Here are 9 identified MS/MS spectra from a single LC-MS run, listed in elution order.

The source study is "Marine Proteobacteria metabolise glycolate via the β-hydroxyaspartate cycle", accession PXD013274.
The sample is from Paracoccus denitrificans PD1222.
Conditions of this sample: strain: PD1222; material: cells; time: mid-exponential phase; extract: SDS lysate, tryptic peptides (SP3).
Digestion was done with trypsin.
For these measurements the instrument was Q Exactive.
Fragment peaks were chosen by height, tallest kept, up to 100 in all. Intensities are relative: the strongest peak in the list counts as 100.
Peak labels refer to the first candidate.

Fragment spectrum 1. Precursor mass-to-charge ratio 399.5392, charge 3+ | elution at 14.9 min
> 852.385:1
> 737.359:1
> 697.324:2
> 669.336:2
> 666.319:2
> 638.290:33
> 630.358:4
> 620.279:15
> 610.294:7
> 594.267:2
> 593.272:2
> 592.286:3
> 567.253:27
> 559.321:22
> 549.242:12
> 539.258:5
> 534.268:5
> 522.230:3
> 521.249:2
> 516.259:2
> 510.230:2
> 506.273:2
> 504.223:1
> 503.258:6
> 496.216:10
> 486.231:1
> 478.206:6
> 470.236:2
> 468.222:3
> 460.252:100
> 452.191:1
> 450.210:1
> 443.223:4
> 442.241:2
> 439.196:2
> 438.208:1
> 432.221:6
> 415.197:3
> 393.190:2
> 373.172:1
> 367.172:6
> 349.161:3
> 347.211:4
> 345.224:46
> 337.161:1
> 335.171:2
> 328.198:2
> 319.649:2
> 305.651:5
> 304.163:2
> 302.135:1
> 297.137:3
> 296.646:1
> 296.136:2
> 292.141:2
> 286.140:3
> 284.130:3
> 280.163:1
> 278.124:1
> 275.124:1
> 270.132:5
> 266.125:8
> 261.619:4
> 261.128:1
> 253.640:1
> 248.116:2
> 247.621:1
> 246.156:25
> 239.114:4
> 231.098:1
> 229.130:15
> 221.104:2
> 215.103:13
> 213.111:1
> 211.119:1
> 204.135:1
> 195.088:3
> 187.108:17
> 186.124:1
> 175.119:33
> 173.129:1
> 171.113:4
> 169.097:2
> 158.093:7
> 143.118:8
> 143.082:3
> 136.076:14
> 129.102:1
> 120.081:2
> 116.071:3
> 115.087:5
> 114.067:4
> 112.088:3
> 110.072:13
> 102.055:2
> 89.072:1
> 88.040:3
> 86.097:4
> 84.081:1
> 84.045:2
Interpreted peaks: 175.119: y1, 246.156: y2, 345.224: y3, 460.252: y4, 559.321: y5, 280.163: y5^2, 630.358: y6, 266.125: b3, 367.172: b4, 496.216: b5, 567.253: b6, 284.130: b6^2, 638.290: b7, 319.649: b7^2, 737.359: b8, 852.385: b9, 158.093: y1-NH3, 229.130: y2-NH3, 328.198: y3-NH3, 442.241: y4-H2O, 443.223: y4-NH3, 248.116: b3-H2O, 349.161: b4-H2O, 478.206: b5-H2O, 549.242: b6-H2O, 275.124: b6-H2O^2, 620.279: b7-H2O, 468.222: a5, 539.258: a6, 610.294: a7, 115.087: internal AA-CO, 143.082: internal AA, 143.118: internal AV-CO, 171.113: internal AV, 187.108: internal VD-CO, 195.088: internal GH, 211.119: internal HT-CO, 215.103: internal VD, 221.104: internal HT-H2O, 231.098: internal TE, 239.114: internal HT, 278.124: internal GHT-H2O, 286.140: internal AVD, 296.136: internal GHT, 302.135: internal TEA, 373.172: internal TEAA, 439.196: internal HTEA, 84.045: Imm-E-H2O, 88.040: Imm-D, 102.055: Imm-E, 110.072: Imm-H, 112.088: Imm-R-NH3
Peptide call: AGHTEAAVDVAR, 0.99
Molecular formula: C49H81N17O18
Theoretical neutral mass: 1195.5945 Da
Matched intensity: 80%
Backbone bonds with an ion: 9 of 11
Organism: Paracoccus denitrificans
Residues the ladder does not order: A1-H3
Probably co-isolated: FRETYAQER, 3+, precursor 400.53. Ions: 304.163: y2, 432.221: y3, 503.258: y4, 534.268: b4, 666.319: y5

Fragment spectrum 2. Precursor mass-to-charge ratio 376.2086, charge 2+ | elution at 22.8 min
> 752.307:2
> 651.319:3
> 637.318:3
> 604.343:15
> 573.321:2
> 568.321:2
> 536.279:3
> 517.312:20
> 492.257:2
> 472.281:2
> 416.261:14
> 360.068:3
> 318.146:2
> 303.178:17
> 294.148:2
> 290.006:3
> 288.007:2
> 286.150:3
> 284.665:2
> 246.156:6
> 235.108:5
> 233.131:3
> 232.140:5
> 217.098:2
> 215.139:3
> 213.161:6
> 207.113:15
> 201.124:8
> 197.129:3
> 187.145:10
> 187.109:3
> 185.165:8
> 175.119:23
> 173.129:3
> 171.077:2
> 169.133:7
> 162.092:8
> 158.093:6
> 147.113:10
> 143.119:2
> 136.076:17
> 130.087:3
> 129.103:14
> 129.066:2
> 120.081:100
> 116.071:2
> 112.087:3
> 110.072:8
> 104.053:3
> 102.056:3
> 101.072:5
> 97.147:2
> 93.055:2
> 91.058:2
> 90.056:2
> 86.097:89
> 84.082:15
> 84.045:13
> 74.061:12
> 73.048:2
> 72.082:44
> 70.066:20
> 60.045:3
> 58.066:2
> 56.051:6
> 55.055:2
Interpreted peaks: 175.119: y1, 232.140: y2, 303.178: y3, 416.261: y4, 517.312: y5, 604.343: y6, 235.108: b2, 158.093: y1-NH3, 286.150: y3-NH3, 217.098: b2-H2O, 318.146: b3-H2O, 207.113: a2, 101.072: internal AG-CO, 129.066: internal AG, 187.145: internal TL-CO, 197.129: internal TL-H2O, 215.139: internal TL, 60.045: Imm-S, 74.061: Imm-T, 86.097: Imm-L/I, 112.087: Imm-R-NH3, 120.081: Imm-F
Peptide call: FSTLAGR, 0.99
Molecular formula: C33H54N10O10
Theoretical neutral mass: 750.4024 Da
Matched intensity: 58%
Backbone bonds with an ion: 6 of 6
Organism: Paracoccus denitrificans
Residues the ladder does not order: none

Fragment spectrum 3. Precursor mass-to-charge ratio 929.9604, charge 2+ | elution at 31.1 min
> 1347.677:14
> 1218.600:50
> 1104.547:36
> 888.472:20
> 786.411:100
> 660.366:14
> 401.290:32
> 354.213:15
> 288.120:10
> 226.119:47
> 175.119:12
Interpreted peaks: 175.119: y1, 401.290: y3, 660.366: y6, 888.472: y8, 1104.547: y10, 1218.600: y11, 786.411: y14^2, 288.120: b3, 226.119: internal PQ, 354.213: internal PQK
Peptide call: TADPQKNTDVEGSDIIR, 0.90
Molecular formula: C76H127N23O31
Theoretical neutral mass: 1857.9068 Da
Matched intensity: 96%
Backbone bonds with an ion: 7 of 16
Residues the ladder does not order: T1-D3, P4-K6, T8-D9, V10-E11, G12-D14

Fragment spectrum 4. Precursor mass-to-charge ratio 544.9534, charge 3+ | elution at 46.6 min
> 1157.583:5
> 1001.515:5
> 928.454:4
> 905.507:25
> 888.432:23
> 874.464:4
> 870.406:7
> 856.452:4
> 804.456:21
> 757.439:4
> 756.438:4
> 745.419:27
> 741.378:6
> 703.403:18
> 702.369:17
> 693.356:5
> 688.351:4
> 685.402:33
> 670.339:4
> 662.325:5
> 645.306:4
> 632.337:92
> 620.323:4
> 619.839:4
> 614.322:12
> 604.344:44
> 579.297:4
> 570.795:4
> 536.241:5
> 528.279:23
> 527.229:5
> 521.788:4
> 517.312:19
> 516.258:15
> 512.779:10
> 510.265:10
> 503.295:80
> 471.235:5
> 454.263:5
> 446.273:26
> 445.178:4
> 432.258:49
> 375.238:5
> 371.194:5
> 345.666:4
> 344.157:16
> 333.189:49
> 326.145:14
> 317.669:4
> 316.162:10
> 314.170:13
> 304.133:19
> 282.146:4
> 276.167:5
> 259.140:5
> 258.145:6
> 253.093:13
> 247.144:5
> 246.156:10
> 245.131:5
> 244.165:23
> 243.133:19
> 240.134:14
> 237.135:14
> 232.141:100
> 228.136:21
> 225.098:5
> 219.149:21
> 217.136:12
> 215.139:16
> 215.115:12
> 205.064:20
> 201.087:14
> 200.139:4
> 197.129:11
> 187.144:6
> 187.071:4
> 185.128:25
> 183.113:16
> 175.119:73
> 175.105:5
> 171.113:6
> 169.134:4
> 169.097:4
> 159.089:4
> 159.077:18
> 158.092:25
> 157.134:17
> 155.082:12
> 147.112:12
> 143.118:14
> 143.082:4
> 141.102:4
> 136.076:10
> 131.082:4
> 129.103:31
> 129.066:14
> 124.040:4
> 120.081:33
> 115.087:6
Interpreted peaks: 175.119: y1, 246.156: y2, 333.189: y3, 432.258: y4, 503.295: y5, 632.337: y6, 745.419: y7, 874.464: y8, 258.145: b2, 688.351: b6, 888.432: b8, 1001.515: b9, 158.092: y1-NH3, 316.162: y3-NH3, 614.322: y6-H2O, 856.452: y8-H2O, 240.134: b2-H2O, 454.263: b4-H2O, 670.339: b6-H2O, 741.378: b7-H2O, 371.194: b7-H2O^2, 314.170: internal AEI
Peptide call: EKTLTDAEIEAVSAR, 0.99
Molecular formula: C68H117N19O27
Theoretical neutral mass: 1631.8366 Da
Matched intensity: 35%
Backbone bonds with an ion: 10 of 14
Organism: Paracoccus denitrificans
Residues the ladder does not order: E1-K2, T3-D6
Probably co-isolated: GAVFVDHTTVSAAVTR, 3+, precursor 544.29. Ions: 129.066: b2, 228.136: b3, 276.167: y2, 375.238: y3, 446.273: y4, 517.312: y5, 604.344: y6, 804.456: y8, 905.507: y9, 928.454: b9

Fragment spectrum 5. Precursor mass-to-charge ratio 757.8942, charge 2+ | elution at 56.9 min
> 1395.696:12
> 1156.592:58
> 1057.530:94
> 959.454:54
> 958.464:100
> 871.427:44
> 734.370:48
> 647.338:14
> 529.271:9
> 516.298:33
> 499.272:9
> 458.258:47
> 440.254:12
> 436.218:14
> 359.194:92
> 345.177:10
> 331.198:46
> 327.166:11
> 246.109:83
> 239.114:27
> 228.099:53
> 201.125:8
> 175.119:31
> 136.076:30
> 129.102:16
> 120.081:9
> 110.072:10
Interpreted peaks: 175.119: y1, 516.298: y4, 647.338: y5, 734.370: y6, 871.427: y7, 436.218: y7^2, 958.464: y8, 1057.530: y9, 529.271: y9^2, 1156.592: y10, 246.109: b3, 359.194: b4, 458.258: b5, 499.272: y4-NH3, 228.099: b3-H2O, 440.254: b5-H2O, 331.198: a4, 110.072: Imm-H
Peptide call: SSAIVVSHSMPMIR, 0.99
Molecular formula: C64H111N19O19S2
Theoretical neutral mass: 1513.7745 Da
Matched intensity: 82%
Backbone bonds with an ion: 9 of 13
Residues the ladder does not order: S1-A3, P11-I13

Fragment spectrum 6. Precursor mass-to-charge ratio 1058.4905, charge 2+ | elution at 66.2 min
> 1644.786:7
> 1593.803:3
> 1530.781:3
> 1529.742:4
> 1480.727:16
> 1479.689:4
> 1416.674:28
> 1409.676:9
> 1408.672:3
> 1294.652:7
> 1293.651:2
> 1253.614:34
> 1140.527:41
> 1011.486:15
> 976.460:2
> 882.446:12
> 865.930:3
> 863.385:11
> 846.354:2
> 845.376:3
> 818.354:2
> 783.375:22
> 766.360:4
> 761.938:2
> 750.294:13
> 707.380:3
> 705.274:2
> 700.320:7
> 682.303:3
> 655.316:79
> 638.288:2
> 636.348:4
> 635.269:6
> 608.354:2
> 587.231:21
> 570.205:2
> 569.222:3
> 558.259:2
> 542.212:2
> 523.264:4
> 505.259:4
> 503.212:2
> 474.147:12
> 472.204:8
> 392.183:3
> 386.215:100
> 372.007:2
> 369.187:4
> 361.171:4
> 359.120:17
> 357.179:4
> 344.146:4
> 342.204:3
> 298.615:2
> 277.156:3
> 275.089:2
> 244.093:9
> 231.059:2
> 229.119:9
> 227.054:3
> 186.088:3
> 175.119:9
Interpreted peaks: 175.119: y1, 386.215: y3, 558.259: y5, 655.316: y6, 783.375: y7, 882.446: y8, 1011.486: y9, 1140.527: y10, 1253.614: y11, 1416.674: y12, 1644.786: y14, 229.119: b2, 344.146: b3, 472.204: b4, 587.231: b5, 700.320: b6, 863.385: b7, 976.460: b8, 369.187: y3-NH3, 638.288: y6-NH3, 569.222: b5-H2O, 570.205: b5-NH3, 682.303: b6-H2O, 845.376: b7-H2O, 846.354: b7-NH3, 231.059: internal DD, 244.093: internal DQ, 277.156: internal LY, 357.179: internal QDL, 359.120: internal DDQ, 392.183: internal DLY, 474.147: internal DDQD
Peptide call: IDDQDLYIEEVQPGDPNR, 0.99
Molecular formula: C90H138N24O35
Theoretical neutral mass: 2114.9756 Da
Matched intensity: 80%
Backbone bonds with an ion: 14 of 17
Organism: Paracoccus denitrificans
Residues the ladder does not order: I1-D2, G14-D15, P16-N17
Probably co-isolated: ANISHLADGQAVSFEIETGR, 2+, precursor 1058.03. Ions: 186.088: b2, 523.264: b5, 636.348: b6, 707.380: b7, 1293.651: y12, 1408.672: y13

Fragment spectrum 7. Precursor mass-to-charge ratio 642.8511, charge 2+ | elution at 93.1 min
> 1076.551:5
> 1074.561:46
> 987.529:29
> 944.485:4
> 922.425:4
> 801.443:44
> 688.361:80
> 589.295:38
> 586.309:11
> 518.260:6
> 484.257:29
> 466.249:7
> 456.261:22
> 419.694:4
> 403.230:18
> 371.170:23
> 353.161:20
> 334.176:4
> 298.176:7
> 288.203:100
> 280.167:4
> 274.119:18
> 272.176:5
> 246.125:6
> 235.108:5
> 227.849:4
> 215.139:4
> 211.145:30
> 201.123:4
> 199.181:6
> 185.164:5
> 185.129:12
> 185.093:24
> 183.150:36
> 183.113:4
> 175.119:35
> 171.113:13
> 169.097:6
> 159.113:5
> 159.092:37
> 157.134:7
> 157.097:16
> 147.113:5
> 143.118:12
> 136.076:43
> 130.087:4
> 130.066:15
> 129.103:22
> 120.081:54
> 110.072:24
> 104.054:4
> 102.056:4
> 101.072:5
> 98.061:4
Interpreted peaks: 175.119: y1, 288.203: y2, 403.230: y3, 518.260: y4, 589.295: y5, 688.361: y6, 801.443: y7, 987.529: y8, 1074.561: y9, 586.309: y10^2, 211.145: b2, 298.176: b3, 484.257: b4, 280.167: b3-H2O, 466.249: b4-H2O, 183.150: a2, 456.261: a4, 143.118: internal VA-CO, 157.097: internal PS-CO, 171.113: internal VA, 185.093: internal PS, 246.125: internal SW-CO, 274.119: internal SW, 353.161: internal PSW-H2O, 371.170: internal PSW, 159.092: Imm-W
Peptide call: LPSWLVADDLR, 0.99
Molecular formula: C59H93N15O17
Theoretical neutral mass: 1283.6874 Da
Matched intensity: 72%
Backbone bonds with an ion: 10 of 10
Organism: Paracoccus denitrificans
Residues the ladder does not order: none

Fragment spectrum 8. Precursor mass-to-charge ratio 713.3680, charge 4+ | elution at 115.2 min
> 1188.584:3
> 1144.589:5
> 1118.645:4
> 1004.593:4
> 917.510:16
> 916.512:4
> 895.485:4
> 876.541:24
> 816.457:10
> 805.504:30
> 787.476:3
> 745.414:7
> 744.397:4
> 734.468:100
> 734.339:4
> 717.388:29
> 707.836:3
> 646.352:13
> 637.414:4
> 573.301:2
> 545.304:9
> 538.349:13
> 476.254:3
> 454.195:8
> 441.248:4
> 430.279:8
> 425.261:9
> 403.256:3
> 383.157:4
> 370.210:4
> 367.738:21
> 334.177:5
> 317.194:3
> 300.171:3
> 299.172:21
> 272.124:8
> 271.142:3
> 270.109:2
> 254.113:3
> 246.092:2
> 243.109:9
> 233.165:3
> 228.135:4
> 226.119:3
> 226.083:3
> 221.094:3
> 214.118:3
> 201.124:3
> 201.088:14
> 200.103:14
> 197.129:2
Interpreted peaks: 425.261: y3, 538.349: y4, 637.414: y5, 734.468: y6, 367.738: y6^2, 805.504: y7, 403.256: y7^2, 876.541: y8, 1004.593: y9, 1118.645: y10, 299.172: b3, 370.210: b4, 441.248: b5, 197.129: internal PV, 200.103: internal QA, 201.088: internal AE, 228.135: internal VQ, 243.109: internal NQ, 246.092: internal MN, 254.113: internal AAE-H2O, 271.142: internal QAA, 272.124: internal AAE, 300.171: internal IW, 334.177: internal AYV
Peptide call: AVQAAEAYVFHIWDMNQAAPVLHIR, 0.90
Molecular formula: C131H196N36O34S
Theoretical neutral mass: 2849.4435 Da
Matched intensity: 65%
Backbone bonds with an ion: 11 of 24
Organism: Paracoccus denitrificans
Residues the ladder does not order: A1-Q3, E6-M15, H23-R25

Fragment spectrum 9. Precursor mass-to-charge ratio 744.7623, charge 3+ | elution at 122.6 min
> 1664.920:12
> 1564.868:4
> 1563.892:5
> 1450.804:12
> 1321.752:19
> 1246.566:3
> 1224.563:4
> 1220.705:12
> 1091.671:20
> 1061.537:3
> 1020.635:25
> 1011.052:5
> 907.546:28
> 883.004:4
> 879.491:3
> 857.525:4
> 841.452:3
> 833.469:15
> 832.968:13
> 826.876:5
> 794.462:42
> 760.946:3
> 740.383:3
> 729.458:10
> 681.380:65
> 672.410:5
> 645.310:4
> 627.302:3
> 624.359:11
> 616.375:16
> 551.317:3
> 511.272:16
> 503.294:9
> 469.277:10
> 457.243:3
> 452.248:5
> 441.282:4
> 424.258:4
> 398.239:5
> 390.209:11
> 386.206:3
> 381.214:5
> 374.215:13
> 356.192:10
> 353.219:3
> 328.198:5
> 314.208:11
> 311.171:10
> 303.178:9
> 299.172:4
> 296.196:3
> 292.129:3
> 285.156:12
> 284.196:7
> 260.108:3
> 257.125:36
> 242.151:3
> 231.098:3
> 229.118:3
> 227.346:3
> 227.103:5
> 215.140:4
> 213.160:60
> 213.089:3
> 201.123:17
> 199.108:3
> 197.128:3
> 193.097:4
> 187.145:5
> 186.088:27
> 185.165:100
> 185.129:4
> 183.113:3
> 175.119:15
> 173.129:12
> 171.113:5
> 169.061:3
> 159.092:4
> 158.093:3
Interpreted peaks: 175.119: y1, 303.178: y2, 374.215: y3, 511.272: y4, 624.359: y5, 681.380: y6, 794.462: y7, 907.546: y8, 1020.635: y9, 1091.671: y10, 1220.705: y11, 1321.752: y12, 1450.804: y13, 1563.892: y14, 1664.920: y15, 832.968: y15^2, 213.160: b2, 284.196: b3, 398.239: b4, 469.277: b5, 158.093: y1-NH3, 381.214: b4-NH3, 452.248: b5-NH3, 551.317: b6-NH3, 185.165: a2, 441.282: a5, 171.113: internal VA, 173.129: internal VT-CO, 183.113: internal VT-H2O, 185.129: internal AL, 186.088: internal AN, 187.145: internal TL-CO, 197.128: internal TL-H2O, 201.123: internal VT, 213.089: internal ET-H2O, 215.140: internal TL, 231.098: internal ET, 257.125: internal ANA, 285.156: internal VAN, 296.196: internal VTL-H2O, 314.208: internal VTL, 356.192: internal VANA, 386.206: internal NAVT, 833.469: y15^2 13C
Peptide call: LVANAVTLETEALLIGLHAQR, 0.99
Molecular formula: C99H170N28O30
Theoretical neutral mass: 2231.2638 Da
Matched intensity: 81%
Backbone bonds with an ion: 19 of 20
Organism: Paracoccus denitrificans
Residues the ladder does not order: L1-V2